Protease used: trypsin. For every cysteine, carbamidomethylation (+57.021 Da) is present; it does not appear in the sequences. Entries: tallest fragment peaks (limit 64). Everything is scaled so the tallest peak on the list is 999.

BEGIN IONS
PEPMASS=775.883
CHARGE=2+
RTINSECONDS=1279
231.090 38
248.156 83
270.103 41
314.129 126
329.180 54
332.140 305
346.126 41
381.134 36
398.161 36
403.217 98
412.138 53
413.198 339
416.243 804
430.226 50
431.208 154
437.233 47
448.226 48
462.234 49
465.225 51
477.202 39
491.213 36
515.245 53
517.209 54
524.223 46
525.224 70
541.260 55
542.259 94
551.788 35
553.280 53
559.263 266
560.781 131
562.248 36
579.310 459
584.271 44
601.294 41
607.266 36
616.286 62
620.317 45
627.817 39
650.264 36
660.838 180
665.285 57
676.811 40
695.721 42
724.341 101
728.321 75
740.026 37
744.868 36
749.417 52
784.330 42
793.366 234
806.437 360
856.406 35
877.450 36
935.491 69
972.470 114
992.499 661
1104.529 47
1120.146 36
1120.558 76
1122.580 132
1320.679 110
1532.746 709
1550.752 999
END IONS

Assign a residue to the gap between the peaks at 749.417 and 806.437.
For a gap of 57.020, the match is glycine (G), with residue mass 57.021.

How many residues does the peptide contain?
Residue count: 15.

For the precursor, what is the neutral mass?
1549.751 Da, which is the difference m/z − 1.00728 multiplied by 2.

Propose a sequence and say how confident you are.
TETVQGEGGIYPATK, 0.99

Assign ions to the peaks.
248.156 y2; 416.243 y4; 579.310 y5; 749.417 y7; 806.437 y8; 935.491 y9; 992.499 y10; 1120.558 y11; 560.781 y11(2+); 1320.679 y13; 660.838 y13(2+); 332.140 b3; 431.208 b4; 559.263 b5; 616.286 b6; 972.470 b10; 551.788 y11-18(2+); 314.129 b3-18; 413.198 b4-18; 541.260 b5-18; 728.321 b7-17; 784.330 b8-18; 403.217 a4; 1550.752 precursor; 329.180 int TVQ

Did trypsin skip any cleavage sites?
The peptide contains none.

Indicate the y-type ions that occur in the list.
y2, y4, y5, y7, y8, y9, y10, y11 and y13.

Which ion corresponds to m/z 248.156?
It is y2 at m/z 248.156: the last 2 residues (TK), charge 1+.

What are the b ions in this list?
b3, b4, b5, b6 and b10.